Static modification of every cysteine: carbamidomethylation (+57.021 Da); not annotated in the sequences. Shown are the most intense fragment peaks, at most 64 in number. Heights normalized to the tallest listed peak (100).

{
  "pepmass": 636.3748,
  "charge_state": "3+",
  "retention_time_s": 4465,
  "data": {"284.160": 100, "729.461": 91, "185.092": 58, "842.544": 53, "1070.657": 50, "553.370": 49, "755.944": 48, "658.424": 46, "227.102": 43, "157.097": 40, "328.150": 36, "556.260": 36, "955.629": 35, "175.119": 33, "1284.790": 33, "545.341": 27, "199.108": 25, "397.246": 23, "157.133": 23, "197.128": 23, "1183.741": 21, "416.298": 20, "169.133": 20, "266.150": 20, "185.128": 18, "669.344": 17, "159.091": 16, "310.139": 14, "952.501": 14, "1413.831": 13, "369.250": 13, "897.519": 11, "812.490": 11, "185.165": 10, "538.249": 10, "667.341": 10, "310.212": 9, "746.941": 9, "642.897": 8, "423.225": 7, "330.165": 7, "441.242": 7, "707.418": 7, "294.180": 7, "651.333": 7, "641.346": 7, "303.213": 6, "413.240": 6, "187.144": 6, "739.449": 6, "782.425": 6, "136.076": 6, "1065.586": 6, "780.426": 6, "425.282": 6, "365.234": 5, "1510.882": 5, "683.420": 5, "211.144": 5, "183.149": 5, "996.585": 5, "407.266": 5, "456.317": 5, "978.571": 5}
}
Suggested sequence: SPVLPETLDLLALELKR
Confidence: fairly high
Calculated mass: 1906.1139 Da | Explained intensity: 82% | Cleavages seen: 15 of 16 | Protein match: Uncharacterized protein (PTTT1_LOCUS54474, A0A8J9SI47) | Protein's organism: Phaeodactylum tricornutum | Order not shown by the fragments: S1-P2
Fragment ions:
- y1+, 175.12
- y2+, 303.21
- y3+, 416.30
- y4+, 545.34
- y5+, 658.42
- y6+, 729.46
- y6++, 365.23
- y7+, 842.54
- y8+, 955.63
- y9+, 1070.66
- y10+, 1183.74
- y11+, 1284.79
- y11++, 642.90
- y12+, 1413.83
- y12++, 707.42
- y13+, 1510.88
- y13++, 755.94
- y14++, 812.49
- b2+, 185.09
- b3+, 284.16
- b4+, 397.25
- b9+, 952.50
- b10+, 1065.59
- y13-H2O++, 746.94
- b3-H2O+, 266.15
- a2+, 157.10
- a4+, 369.25
- internal PV-CO, 169.13
- internal LP-CO, 183.15
- internal PV, 197.13
- internal PE-CO, 199.11
- internal LP, 211.14
- internal PE, 227.10
- internal PET-H2O, 310.14
- internal PVL, 310.21
- internal PET, 328.15
- internal TLD, 330.17
- internal PVLP, 407.27
- internal DLLA, 413.24
- internal PETLD, 556.26
- internal PETLDL, 669.34
Likely also present: ALAEAGATIIVGTWPPVLK (3+, m/z 636.37): b2+ 185.13, y4+ 456.32, y5+ 553.37, y6+ 739.45, y8+ 897.52, y9+ 996.59

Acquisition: Sample origin: Phaeodactylum tricornutum. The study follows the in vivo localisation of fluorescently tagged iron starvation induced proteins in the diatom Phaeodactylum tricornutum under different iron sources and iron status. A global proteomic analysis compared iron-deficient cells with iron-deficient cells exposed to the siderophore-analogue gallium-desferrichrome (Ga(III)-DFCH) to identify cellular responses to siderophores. Sample details: material: cells. The digesting enzyme was trypsin. MS used: Q Exactive Plus.